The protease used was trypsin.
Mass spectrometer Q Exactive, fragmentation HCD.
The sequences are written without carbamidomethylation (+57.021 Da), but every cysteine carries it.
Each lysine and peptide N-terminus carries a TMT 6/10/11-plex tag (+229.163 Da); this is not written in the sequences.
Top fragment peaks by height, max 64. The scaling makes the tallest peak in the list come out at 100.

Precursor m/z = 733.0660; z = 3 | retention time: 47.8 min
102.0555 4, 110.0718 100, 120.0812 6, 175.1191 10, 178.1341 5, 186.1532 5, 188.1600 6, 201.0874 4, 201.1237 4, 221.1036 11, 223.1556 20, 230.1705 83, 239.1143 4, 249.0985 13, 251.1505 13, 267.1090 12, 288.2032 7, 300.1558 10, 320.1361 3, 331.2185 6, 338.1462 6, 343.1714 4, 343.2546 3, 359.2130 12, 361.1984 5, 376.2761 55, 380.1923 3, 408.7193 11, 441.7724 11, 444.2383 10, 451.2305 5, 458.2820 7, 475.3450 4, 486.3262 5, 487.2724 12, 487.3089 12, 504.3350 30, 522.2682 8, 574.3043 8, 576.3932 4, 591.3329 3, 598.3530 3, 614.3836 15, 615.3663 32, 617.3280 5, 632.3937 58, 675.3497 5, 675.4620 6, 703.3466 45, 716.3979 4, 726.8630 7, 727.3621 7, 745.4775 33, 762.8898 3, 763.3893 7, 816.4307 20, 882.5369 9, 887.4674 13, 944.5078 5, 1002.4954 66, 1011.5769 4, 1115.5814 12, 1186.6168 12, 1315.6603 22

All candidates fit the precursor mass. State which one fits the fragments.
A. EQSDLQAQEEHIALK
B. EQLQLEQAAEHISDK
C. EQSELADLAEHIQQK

Best fit: C
How many b and y ions does each candidate match? 4 for A, 3 for B and 19 for C.

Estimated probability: 99%
Peaks accounted for: 102.0555 is imm. E | 110.0718 is imm. H | 201.0874 is int. AE | 223.1556 is int. HI-CO | 230.1705 is tag ion | 239.1143 is int. EH-CO | 249.0985 is int. EH-H2O | 251.1505 is int. HI | 267.1090 is int. EH | 300.1558 is int. LAD | 320.1361 is int. AEH-H2O | 331.2185 is a1 | 338.1462 is int. AEH | 359.2130 is b1 | 376.2761 is y1 | 380.1923 is int. EHI | 441.7724 is y5^2 | 451.2305 is int. LAEH | 486.3262 is y2-H2O | 487.2724 is b2 | 487.3089 is y2-NH3 | 504.3350 is y2 | 574.3043 is b3 | 598.3530 is y8^2 | 614.3836 is y3-H2O | 615.3663 is y3-NH3 | 632.3937 is y3 | 675.3497 is a4 | 703.3466 is b4 | 726.8630 is b11^2 | 727.3621 is b11^2 13C | 745.4775 is y4 | 816.4307 is b5 | 882.5369 is y5 | 887.4674 is b6 | 1002.4954 is b7 | 1011.5769 is y6 | 1115.5814 is b8 | 1186.6168 is b9 | 1315.6603 is b10